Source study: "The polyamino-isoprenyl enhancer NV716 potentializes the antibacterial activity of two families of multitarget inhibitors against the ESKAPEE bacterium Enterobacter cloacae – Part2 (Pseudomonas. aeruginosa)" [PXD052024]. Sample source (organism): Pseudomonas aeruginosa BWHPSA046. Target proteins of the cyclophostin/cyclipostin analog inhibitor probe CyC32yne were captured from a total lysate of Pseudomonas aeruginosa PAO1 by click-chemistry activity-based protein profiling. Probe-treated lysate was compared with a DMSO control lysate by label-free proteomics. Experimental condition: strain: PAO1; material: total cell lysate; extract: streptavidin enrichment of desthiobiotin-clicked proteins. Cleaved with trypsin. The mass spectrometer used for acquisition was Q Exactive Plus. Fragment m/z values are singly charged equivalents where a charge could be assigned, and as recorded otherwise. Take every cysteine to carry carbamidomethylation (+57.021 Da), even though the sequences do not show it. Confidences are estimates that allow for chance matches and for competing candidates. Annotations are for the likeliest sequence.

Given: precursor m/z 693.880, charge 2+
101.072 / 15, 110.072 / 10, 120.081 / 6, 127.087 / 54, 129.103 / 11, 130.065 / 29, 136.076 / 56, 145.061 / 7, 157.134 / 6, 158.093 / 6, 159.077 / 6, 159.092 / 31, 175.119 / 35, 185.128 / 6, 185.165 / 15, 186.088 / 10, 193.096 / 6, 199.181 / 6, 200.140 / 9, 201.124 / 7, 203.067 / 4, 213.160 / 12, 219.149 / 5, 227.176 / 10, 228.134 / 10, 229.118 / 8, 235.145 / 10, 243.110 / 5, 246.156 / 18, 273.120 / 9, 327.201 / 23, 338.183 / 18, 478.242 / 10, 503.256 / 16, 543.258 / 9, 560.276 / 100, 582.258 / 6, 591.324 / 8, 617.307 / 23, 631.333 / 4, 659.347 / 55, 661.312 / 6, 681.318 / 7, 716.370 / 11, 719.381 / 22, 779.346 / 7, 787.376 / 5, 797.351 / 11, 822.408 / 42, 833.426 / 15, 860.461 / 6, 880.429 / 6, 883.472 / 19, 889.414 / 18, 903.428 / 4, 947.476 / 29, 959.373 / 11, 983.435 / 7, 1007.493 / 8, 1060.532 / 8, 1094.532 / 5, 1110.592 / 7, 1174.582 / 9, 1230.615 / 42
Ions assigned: y1 (175.119) | y4 (478.242) | y5 (591.324) | y7 (719.381) | y8 (833.426) | y9 (947.476) | y11 (1174.582) | b2 (213.160) | b3 (327.201) | y1-NH3 (158.093) | y9-CH4SO (883.472) | y11-CH4SO (1110.592) | a2 (185.165)
Possible peptides: {"IVNLNNGALGM(ox)VR": "99%"}
Modifications: oxidation on M11 | Calculated mass: 1385.7449 Da | Matched intensity: 21% | Bond coverage: 8 of 12